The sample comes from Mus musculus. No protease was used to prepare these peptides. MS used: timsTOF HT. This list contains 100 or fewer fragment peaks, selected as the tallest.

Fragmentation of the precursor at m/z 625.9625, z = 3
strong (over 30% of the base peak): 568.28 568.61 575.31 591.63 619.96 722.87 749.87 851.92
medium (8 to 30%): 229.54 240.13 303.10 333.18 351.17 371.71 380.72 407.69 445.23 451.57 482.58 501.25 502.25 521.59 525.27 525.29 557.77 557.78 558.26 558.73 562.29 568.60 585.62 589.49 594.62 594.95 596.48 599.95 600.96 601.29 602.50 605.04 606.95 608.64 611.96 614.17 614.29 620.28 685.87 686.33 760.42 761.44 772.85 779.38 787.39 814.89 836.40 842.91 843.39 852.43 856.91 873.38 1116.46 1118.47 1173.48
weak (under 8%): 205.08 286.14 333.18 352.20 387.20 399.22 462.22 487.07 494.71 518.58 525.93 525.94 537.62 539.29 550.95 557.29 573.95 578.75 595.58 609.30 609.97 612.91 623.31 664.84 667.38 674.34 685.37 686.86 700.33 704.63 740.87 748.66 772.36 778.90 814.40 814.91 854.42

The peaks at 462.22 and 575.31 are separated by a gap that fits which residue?
Observed difference: 113.09. Matching residue: leucine or isoleucine (L/I). Residue mass: 113.08.

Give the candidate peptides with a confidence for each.
(ac)-MEEVRGENEGKLEKEG
Confidence: very strong

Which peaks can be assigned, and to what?
303.10 [b2], 333.18 [y3], 352.20 [y6^2], 371.71 [y7-H2O^2], 380.72 [y7^2], 445.23 [y8^2], 462.22 [y4], 502.25 [y9^2], 525.27 [y14^3], 557.29 [y5-H2O], 557.78 [y10-H2O^2], 558.26 [y10-NH3^2], 558.73 [b9^2], 568.28 [y15^3], 568.61 [y15^3 M+1], 575.31 [y5], 619.96 [precursor-H2O^3], 620.28 [precursor-NH3^3], 664.84 [y12-NH3^2], 722.87 [y13^2], 760.42 [y7], 772.36 [b13^2], 787.39 [y14^2], 836.40 [b14^2], 842.91 [y15-H2O^2], 843.39 [y15-NH3^2], 851.92 [y15^2], 873.38 [b7], 1116.46 [b9], 1173.48 [b10]